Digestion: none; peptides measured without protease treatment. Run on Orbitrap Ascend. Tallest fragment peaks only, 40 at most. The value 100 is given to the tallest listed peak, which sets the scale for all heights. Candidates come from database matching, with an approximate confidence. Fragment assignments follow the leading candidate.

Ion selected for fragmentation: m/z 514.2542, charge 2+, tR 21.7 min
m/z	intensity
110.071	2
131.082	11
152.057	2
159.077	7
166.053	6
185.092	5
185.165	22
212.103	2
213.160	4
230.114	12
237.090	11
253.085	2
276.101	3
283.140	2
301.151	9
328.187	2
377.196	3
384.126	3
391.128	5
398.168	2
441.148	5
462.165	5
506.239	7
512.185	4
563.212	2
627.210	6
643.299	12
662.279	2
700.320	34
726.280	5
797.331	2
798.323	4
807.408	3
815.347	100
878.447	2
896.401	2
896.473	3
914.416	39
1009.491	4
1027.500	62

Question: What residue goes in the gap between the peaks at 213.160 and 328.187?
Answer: A difference of 115.027 is observed; it matches aspartate (D), residue mass 115.027.

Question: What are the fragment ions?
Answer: 377.196 [y3 +RAM] | 506.239 [y4 +E] | 643.299 [y5 +H] | 700.320 [y6 +G] | 815.347 [y7 +D] | 914.416 [y8 +V] | 213.160 [b2 +IV] | 328.187 [b3 +D] | 807.408 [b7] | 878.447 [b8 +A] | 797.331 [y7-H2O] | 798.323 [y7-NH3] | 896.401 [y8-H2O] | 185.165 [a2] | 1027.500 [p] | 110.071 [H immonium]

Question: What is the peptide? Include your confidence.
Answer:
1) IVDGHERAM (prob. 99%)

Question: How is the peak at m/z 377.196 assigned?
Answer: The ion y3 accounts for m/z 377.196: the last 3 residues (RAM), charge 1+.

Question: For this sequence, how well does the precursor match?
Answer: Error +2.1 ppm vs. calculated m/z 514.2531.